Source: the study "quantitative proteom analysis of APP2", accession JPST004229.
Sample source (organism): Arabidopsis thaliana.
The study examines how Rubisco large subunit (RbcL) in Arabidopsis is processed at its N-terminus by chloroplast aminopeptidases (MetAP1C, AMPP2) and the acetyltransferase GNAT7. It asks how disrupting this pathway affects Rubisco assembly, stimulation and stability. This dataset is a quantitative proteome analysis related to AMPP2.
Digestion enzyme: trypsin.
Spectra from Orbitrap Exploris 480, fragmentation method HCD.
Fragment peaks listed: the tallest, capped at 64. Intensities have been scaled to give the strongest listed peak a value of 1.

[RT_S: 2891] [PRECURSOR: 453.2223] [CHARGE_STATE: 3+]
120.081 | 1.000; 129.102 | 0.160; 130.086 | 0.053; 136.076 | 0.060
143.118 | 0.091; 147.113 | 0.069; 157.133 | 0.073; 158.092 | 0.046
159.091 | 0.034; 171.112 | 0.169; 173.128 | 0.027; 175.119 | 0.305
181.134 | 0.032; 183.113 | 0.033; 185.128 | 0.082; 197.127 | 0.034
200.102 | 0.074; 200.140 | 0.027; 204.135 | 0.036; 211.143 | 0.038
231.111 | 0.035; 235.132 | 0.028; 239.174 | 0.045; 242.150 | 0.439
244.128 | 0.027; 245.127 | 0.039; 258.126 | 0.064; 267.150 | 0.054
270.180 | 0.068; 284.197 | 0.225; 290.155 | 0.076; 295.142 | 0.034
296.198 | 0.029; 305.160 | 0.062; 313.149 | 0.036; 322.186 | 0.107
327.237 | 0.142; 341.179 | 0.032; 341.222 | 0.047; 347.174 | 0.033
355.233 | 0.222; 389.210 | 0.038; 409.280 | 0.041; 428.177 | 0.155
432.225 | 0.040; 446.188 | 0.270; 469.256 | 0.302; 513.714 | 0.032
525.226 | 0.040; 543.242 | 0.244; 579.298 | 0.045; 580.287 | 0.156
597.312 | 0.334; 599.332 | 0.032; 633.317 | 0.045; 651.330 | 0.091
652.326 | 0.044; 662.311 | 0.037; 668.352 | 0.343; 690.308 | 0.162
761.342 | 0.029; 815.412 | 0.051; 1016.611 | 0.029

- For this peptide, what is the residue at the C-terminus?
  Arginine, symbol R.

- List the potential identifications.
  KDDSPFAQFFR, 0.99

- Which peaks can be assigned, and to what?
  - y1, 175.119
- y2, 322.186
- y3, 469.256
- y3²⁺, 235.132
- y4, 597.312
- y5, 668.352
- y6, 815.412
- b2, 244.128
- b4, 446.188
- b5, 543.242
- b6, 690.308
- b7, 761.342
- y1-NH3, 158.092
- y2-NH3, 305.160
- y4-NH3, 580.287
- y5-NH3, 651.330
- b4-H2O, 428.177
- b5-H2O, 525.226
- a6, 662.311
- int(AQ), 200.102
- int(PF), 245.127
- int(FF-CO), 267.150
- int(FF), 295.142
- int(FAQ), 347.174
- Imm-F, 120.081

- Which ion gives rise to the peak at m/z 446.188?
  mz=446.188; ion=b4; description=the first 4 residues (KDDS), charge 1+